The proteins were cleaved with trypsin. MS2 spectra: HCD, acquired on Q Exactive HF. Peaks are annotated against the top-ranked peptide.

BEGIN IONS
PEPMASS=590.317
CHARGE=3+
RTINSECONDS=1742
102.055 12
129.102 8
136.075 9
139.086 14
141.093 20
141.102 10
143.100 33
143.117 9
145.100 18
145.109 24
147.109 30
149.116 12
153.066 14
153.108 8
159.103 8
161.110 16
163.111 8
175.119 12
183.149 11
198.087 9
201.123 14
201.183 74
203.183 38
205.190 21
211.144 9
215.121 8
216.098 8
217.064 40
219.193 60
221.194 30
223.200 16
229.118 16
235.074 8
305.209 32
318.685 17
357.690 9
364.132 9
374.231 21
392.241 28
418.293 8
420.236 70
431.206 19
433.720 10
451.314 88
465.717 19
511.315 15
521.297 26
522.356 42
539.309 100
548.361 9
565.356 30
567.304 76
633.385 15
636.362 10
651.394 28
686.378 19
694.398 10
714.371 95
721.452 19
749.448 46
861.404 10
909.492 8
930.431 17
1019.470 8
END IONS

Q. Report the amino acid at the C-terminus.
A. The residue is lysine (K).

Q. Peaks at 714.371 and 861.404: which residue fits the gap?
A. It works out to 147.033, which fits methionine (M) with oxidation (residue mass 147.035).

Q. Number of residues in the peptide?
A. 10 residues long.

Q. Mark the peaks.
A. 102.06 (imm E), 305.21 (whole tag), 392.24 (a1), 420.24 (b1), 451.31 (y1), 522.36 (y2), 539.31 (a2), 567.30 (b2), 633.39 (y3-18), 651.39 (y3), 686.38 (a3), 714.37 (b3), 861.40 (b4), 930.43 (b5-18), 1019.47 (b6)

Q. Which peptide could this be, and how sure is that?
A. [+304.2054]-DFFM[+15.9949]SAVEAK[+304.2054] (0.99)

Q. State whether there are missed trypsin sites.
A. It has none.

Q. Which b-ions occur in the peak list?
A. b1, b2, b3, b4 and b6.

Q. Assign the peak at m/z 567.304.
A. m/z 567.304 is assigned as b2, that is, the first 2 residues (DF), charge 1+.